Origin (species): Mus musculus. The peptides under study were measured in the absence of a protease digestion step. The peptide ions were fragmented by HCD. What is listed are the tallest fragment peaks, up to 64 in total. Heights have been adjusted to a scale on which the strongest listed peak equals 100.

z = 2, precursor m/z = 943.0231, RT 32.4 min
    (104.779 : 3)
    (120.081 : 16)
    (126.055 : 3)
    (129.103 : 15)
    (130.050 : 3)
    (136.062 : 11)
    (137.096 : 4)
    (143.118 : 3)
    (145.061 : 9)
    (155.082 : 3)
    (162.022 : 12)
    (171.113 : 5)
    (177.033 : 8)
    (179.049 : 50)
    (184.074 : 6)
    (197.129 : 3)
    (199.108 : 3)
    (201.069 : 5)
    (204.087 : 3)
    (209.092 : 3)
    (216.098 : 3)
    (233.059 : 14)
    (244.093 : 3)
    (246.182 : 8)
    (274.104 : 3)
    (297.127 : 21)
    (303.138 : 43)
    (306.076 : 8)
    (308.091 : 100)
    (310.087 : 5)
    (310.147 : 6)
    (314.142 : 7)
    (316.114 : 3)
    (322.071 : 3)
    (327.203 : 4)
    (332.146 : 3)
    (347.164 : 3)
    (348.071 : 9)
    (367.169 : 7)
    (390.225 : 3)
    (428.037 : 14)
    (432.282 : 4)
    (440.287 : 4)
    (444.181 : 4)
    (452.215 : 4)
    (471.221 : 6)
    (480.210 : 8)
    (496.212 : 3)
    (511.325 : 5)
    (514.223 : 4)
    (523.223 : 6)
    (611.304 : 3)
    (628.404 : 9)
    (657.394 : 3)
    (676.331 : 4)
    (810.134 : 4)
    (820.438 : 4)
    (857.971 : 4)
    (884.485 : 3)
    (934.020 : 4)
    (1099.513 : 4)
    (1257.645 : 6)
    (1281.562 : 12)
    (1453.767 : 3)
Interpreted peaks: {"y6": 628.404, "y2": 246.182, "b14": 1257.645, "b2": 171.113, "precursor-H2O++": 934.020, "y4": 432.282, "b18++": 820.438, "y18++": 857.971, "b19++": 884.485, "b16": 1453.767, "a2": 143.118}
Best hit: AVGSGGKGKSGEIEPVSVKV
Certainty: 0.90
PTMs: none
Monoisotopic mass: 1884.0316 Da
Mass error: +0.0 ppm
Bonds covered: 5 of 19